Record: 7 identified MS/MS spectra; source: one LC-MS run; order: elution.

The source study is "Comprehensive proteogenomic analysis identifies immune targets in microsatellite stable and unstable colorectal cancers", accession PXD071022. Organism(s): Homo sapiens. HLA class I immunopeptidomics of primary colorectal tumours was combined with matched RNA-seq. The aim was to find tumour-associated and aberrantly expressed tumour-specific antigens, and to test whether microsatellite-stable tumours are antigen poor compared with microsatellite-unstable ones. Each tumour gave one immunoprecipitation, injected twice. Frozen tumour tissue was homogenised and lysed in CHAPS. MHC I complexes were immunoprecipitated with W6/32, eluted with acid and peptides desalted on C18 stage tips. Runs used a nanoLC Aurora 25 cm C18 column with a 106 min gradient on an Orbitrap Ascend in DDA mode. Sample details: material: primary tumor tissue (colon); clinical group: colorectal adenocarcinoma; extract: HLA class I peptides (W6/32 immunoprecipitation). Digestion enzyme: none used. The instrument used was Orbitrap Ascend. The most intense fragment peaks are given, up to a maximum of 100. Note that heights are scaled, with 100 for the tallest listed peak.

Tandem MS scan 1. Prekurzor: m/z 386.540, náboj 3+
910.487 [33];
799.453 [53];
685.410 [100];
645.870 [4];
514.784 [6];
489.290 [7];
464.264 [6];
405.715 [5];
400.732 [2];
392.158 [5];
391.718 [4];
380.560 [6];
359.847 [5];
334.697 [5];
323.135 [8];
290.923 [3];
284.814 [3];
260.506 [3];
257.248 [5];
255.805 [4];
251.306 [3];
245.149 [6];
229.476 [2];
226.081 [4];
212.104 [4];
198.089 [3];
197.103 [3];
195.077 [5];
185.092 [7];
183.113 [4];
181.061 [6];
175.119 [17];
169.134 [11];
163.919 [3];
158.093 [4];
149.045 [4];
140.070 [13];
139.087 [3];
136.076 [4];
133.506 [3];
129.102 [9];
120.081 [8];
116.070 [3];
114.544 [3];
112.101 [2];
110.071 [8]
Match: ETQNPVSARR (99%)
Monoisotopic mass: 1156.5949 Da
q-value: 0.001
Source protein: Cell adhesion molecule CEACAM5 (CEACAM5, P06731)
Stretches of unproven order: P5-V6, S7-R9
Labelled peaks: 158.093 = y1-NH3, 175.119 = y1, 212.104 = internal NP, 245.149 = y4++, 334.697 = y6-NH3++, 391.718 = y7-NH3++, 464.264 = y8++, 489.290 = y4, 514.784 = y9++, 685.410 = y6, 799.453 = y7, 910.487 = y8-NH3

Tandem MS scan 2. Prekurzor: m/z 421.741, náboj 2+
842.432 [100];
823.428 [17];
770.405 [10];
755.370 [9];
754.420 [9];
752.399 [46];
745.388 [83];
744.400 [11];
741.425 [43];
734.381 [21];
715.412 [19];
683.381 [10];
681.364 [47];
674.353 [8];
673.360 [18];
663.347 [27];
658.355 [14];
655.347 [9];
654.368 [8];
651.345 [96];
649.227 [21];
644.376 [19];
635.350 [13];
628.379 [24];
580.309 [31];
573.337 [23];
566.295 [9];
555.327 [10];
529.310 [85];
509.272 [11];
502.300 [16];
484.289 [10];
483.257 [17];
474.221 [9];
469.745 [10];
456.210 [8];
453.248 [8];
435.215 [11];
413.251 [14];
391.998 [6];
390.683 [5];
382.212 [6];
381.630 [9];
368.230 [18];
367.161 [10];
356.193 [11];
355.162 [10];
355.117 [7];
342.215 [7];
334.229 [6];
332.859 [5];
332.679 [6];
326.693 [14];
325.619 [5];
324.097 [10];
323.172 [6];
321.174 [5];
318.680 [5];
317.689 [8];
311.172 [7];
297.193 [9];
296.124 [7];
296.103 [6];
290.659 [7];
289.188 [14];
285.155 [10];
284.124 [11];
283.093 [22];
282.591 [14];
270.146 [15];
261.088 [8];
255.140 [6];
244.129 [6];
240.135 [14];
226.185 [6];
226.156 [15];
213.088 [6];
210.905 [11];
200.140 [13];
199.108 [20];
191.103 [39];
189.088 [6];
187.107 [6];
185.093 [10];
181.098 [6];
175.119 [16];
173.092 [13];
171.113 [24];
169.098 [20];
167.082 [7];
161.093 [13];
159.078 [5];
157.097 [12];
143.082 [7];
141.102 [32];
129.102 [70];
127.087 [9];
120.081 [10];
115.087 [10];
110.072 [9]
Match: TPAAAAAKAA (90%)
Monoisotopic mass: 841.4658 Da
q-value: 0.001
Source protein: Elastin (ELN, P15502)
Stretches of unproven order: none
Labelled peaks: 143.082 = y2-H2O, 161.093 = y2, 171.113 = a2, 181.098 = b2-H2O, 199.108 = b2, 270.146 = b3, 289.188 = y3, 323.172 = b4-H2O, 342.215 = y4-H2O, 483.257 = b6, 502.300 = y6, 573.337 = y7, 644.376 = y8, 741.425 = y9

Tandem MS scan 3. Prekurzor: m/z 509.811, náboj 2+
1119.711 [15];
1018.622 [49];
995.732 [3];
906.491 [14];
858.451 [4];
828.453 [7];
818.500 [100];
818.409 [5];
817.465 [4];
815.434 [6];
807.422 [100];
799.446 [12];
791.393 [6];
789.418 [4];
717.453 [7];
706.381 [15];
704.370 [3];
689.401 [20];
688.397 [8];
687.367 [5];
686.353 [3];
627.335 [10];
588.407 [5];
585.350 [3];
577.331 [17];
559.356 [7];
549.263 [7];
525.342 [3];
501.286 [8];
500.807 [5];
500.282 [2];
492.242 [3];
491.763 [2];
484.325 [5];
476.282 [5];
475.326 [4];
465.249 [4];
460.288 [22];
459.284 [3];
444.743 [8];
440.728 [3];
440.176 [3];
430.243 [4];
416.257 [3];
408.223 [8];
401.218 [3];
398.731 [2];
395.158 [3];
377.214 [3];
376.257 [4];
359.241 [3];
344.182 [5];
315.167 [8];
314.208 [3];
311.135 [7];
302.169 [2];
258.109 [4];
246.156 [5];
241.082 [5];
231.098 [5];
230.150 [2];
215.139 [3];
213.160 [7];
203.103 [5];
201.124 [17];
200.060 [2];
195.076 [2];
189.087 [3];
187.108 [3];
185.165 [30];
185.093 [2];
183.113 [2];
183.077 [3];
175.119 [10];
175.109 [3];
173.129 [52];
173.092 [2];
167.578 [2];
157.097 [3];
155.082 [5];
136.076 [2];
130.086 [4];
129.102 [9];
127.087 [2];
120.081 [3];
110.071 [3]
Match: TVTELVTKK (99%)
Monoisotopic mass: 1017.6070 Da
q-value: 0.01
Source protein: pre-rRNA 2'-O-ribose RNA methyltransferase FTSJ3 (FTSJ3, Q8IY81)
Stretches of unproven order: T7-K9
Labelled peaks: 129.102 = y1-H2O, 130.086 = y1-NH3, 173.129 = a2, 183.113 = b2-H2O, 201.124 = b2, 302.169 = b3, 344.182 = internal TEL, 376.257 = y3, 459.284 = y8++, 475.326 = y4, 500.807 = precursor-H2O++, 588.407 = y5, 717.453 = y6, 818.500 = y7, 1018.622 = precursor
Likely also present: IVTETVTTR/2 at m/z 510.29, with 175.119 = y1, 213.160 = b2, 314.208 = b3, 377.214 = y3, 476.282 = y4, 577.331 = y5, 807.422 = y7, 906.491 = y8

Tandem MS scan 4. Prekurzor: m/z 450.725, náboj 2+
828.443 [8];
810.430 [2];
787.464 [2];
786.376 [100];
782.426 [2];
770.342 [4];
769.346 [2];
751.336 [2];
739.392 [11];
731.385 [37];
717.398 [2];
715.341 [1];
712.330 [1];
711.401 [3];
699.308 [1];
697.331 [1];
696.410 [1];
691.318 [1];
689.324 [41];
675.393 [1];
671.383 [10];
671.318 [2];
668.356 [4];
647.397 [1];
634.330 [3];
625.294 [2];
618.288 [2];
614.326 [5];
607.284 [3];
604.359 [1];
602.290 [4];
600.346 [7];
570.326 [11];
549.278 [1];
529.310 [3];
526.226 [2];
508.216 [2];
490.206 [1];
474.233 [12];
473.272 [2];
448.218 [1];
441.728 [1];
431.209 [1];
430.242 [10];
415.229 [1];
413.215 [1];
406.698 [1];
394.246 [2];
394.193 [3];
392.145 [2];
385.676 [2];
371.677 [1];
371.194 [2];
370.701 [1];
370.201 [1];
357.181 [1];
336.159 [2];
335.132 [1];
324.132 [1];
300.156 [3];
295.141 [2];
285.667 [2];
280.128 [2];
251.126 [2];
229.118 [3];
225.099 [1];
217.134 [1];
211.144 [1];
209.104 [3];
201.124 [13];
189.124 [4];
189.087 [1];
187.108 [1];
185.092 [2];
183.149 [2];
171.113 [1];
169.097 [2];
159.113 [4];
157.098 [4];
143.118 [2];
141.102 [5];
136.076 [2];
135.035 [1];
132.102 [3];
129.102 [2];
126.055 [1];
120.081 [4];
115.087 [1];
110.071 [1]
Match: AHDTTVSGL (90%)
Monoisotopic mass: 899.4349 Da
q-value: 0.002
Source protein: Prostatic acid phosphatase (ACP3, P15309)
Stretches of unproven order: A1-H2
Labelled peaks: 110.071 = H immonium, 132.102 = y1, 171.113 = y2-H2O, 189.124 = y2, 209.104 = b2, 324.132 = b3, 508.216 = b5-H2O, 526.226 = b5, 607.284 = b6-H2O, 625.294 = b6, 712.330 = b7, 751.336 = b8-H2O, 769.346 = b8

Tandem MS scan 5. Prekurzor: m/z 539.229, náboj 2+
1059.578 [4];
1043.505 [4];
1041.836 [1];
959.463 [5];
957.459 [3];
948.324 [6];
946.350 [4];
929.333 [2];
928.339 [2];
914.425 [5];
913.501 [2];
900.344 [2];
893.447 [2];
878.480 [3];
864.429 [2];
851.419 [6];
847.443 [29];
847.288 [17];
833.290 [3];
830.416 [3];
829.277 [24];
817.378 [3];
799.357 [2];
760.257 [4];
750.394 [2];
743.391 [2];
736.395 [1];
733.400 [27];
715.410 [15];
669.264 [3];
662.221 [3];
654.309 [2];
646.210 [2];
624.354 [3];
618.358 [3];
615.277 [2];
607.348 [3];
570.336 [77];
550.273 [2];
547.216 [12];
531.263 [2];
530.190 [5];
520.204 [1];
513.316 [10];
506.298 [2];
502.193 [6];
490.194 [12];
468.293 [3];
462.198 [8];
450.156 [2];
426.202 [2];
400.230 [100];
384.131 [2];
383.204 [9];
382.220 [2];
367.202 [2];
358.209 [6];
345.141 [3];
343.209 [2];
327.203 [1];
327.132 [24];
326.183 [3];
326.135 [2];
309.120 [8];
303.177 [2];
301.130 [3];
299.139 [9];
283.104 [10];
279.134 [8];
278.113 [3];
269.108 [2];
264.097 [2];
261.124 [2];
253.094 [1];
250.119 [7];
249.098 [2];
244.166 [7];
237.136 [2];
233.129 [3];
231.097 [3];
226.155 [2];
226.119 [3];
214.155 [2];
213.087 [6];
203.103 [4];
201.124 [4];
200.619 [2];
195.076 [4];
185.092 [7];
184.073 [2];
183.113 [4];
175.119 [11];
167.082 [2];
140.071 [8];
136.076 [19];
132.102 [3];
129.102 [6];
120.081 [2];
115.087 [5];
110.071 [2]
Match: YHDDDNSVL (90%)
Monoisotopic mass: 1076.4411 Da
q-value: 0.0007
Source protein: CASP8-associated protein 2 (CASP8AP2, Q9UKL3)
Stretches of unproven order: Y1-H2
Labelled peaks: 110.071 = H immonium, 132.102 = y1, 136.076 = Y immonium, 301.130 = b2, 646.210 = b5, 760.257 = b6, 829.277 = b7-H2O, 847.288 = b7, 928.339 = b8-H2O, 929.333 = b8-NH3, 946.350 = b8
Likely also present: ETNYGIPQR/2 at m/z 539.27, with 175.119 = y1, 231.097 = b2, 303.177 = y2, 345.141 = b3, 400.230 = y3, 513.316 = y4, 570.336 = y5, 733.400 = y6, 847.443 = y7

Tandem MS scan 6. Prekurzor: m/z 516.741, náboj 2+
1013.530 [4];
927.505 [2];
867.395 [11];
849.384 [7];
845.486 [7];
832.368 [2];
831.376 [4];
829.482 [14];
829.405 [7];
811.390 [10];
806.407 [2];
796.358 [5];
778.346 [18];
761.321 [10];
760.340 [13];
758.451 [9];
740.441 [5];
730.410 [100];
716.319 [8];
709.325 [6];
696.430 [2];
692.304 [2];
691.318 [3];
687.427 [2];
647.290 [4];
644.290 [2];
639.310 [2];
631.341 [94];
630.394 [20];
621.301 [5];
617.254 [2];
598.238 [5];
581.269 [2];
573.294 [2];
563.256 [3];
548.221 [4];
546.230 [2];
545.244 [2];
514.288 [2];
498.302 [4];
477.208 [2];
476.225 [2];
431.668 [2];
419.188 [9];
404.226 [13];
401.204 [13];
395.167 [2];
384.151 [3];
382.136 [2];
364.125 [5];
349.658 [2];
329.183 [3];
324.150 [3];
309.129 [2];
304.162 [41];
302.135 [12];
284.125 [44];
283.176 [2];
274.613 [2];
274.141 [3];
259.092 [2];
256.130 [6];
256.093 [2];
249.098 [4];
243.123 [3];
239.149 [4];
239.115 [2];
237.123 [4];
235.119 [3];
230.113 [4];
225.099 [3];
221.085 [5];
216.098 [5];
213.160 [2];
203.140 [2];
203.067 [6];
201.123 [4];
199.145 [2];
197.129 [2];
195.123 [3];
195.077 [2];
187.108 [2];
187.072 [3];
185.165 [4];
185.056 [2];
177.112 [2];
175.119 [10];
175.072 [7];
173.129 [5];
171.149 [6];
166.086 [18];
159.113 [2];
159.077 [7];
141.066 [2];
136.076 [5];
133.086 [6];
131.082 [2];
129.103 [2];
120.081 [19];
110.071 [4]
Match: QHDLSQSAF (99%)
Monoisotopic mass: 1031.4672 Da
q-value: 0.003
Source protein: Bromodomain adjacent to zinc finger domain protein 2A (BAZ2A, Q9UIF9)
Stretches of unproven order: Q1-S5
Labelled peaks: 110.071 = H immonium, 120.081 = F immonium, 166.086 = y1, 237.123 = y2, 249.098 = b2-NH3, 364.125 = b3-NH3, 476.225 = b4-H2O, 477.208 = b4-NH3, 563.256 = b5-H2O, 581.269 = b5, 691.318 = b6-H2O, 692.304 = b6-NH3, 709.325 = b6, 778.346 = b7-H2O, 796.358 = b7, 849.384 = b8-H2O, 867.395 = b8
Likely also present: DSVVIVDER/2 at m/z 516.27, with 175.119 = y1, 203.067 = b2, 302.135 = b3, 304.162 = y2, 401.204 = b4, 419.188 = y3, 514.288 = b5, 631.341 = y5, 730.410 = y6, 829.482 = y7

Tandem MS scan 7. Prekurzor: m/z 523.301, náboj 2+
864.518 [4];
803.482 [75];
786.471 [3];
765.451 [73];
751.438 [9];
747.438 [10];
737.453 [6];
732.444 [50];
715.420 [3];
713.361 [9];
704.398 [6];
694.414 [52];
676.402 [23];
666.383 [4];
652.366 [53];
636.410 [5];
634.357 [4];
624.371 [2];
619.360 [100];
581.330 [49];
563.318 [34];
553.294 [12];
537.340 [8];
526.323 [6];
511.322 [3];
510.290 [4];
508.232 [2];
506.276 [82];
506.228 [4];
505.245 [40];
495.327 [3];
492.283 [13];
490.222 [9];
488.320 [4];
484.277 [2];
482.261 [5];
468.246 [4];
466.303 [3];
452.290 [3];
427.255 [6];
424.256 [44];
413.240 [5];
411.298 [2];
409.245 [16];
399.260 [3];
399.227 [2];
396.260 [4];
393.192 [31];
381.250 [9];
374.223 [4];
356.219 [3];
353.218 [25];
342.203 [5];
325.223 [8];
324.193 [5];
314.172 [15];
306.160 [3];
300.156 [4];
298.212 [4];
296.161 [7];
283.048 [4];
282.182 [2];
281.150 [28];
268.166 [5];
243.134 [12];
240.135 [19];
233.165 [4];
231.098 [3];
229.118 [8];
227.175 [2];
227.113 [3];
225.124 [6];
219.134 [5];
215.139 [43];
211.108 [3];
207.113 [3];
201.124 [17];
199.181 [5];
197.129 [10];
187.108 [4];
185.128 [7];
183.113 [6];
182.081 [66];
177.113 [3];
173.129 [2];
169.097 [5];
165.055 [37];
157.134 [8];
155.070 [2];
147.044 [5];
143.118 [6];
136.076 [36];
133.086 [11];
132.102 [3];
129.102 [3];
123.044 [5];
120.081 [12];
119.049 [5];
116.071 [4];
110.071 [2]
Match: EVLPAALAVY (99%)
Monoisotopic mass: 1044.5855 Da
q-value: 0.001
Source protein: E3 ubiquitin-protein ligase RNF213 (RNF213, Q63HN8)
Stretches of unproven order: E1-V2, P4-A5
Labelled peaks: 136.076 = Y immonium, 182.081 = y1, 201.124 = a2, 211.108 = b2-H2O, 229.118 = b2, 240.135 = internal PAA, 281.150 = y2, 282.182 = internal LPA, 324.193 = b3-H2O, 342.203 = b3, 353.218 = internal LPAA, 381.250 = internal VLPA, 424.256 = internal PAALA, 492.283 = b5-H2O, 510.290 = b5, 563.318 = b6-H2O, 581.330 = b6, 676.402 = b7-H2O, 694.414 = b7, 704.398 = y7, 737.453 = a8, 747.438 = b8-H2O, 765.451 = b8, 864.518 = b9